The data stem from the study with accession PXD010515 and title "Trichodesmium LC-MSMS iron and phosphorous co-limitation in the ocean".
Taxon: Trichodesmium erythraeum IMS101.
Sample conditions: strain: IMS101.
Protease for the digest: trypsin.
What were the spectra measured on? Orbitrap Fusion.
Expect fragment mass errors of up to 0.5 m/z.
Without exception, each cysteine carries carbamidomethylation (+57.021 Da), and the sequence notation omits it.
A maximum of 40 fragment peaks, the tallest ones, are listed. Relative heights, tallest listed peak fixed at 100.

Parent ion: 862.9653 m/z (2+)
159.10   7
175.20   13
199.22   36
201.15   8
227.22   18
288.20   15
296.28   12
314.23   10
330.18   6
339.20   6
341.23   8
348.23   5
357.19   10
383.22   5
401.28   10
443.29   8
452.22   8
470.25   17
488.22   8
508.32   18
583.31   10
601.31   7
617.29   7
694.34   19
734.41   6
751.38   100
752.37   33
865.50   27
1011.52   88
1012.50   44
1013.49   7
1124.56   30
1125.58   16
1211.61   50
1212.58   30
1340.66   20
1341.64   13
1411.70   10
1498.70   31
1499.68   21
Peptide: LISAESLFIGGEFSVR (0.99)
Molecular formula: C79H125N19O24
Intensity explained: 81%
Bond coverage: 10 of 15
Precursor neutral mass: 1723.916 Da
Order not fixed by the main ion series: F8-I9, G11-E12, F13-V15
Peak annotations:
y1 175.20
a2 199.22
b2 227.22
b3-H2O 296.28
b3 314.23
a4 357.19
y4 508.32
b6-H2O 583.31
b6 601.31
y6 694.34
y7-NH3 734.41
y7 751.38
y7 13C 752.37
y9 1011.52
y9 13C 1012.50
y10 1124.56
y10 13C 1125.58
y11 1211.61
y11 13C 1212.58
y12 1340.66
y12 13C 1341.64
y13 1411.70
y14 1498.70
y14 13C 1499.68